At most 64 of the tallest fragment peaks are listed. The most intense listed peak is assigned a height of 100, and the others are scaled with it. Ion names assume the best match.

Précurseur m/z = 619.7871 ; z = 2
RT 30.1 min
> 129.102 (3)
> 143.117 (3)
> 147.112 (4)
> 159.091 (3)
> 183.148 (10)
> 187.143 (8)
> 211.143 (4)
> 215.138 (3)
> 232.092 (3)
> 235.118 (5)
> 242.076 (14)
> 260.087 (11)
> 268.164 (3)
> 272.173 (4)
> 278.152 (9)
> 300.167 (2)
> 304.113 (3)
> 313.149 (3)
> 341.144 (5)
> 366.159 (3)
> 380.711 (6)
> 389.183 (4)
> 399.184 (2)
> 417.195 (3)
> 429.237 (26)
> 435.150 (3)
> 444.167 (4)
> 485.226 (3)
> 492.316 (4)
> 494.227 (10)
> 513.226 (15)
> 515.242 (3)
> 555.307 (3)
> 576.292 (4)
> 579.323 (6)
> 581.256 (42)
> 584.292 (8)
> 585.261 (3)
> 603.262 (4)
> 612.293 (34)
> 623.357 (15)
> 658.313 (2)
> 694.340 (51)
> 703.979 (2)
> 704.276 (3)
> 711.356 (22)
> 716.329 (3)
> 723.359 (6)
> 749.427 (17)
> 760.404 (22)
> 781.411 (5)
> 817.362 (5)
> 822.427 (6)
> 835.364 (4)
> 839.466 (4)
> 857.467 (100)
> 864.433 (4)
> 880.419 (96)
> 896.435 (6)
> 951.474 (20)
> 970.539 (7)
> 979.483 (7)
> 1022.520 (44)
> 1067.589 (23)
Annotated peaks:
129.102: y1-H2O
147.112: y1
159.091: Imm-W
232.092: a3
242.076: b3-H2O
260.087: b3
278.152: y2
304.113: int. SSE
341.144: b4-H2O
389.183: y3-H2O
417.195: int. LSSE
435.150: int. SSEM
494.227: y4
581.256: y5
658.313: b6
694.340: y6
880.419: y7
979.483: y8
Leading candidate: DGSVWLSSEMK
Confidence: 0.99
Chemical formula: C53H83N13O19S; Precursor error: -4.2 ppm; Explained intensity: 36%; Backbone bonds with an ion: 7 of 10; Precursor neutral mass: 1237.560 Da; Order not shown by the fragments: D1-S3, S8-E9

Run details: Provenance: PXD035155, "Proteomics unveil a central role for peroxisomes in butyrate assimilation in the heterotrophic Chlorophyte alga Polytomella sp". Sample from Polytomella sp. SAG 198.80. Enzymatic digestion was performed using trypsin. Mass spectrometer: Q Exactive HF.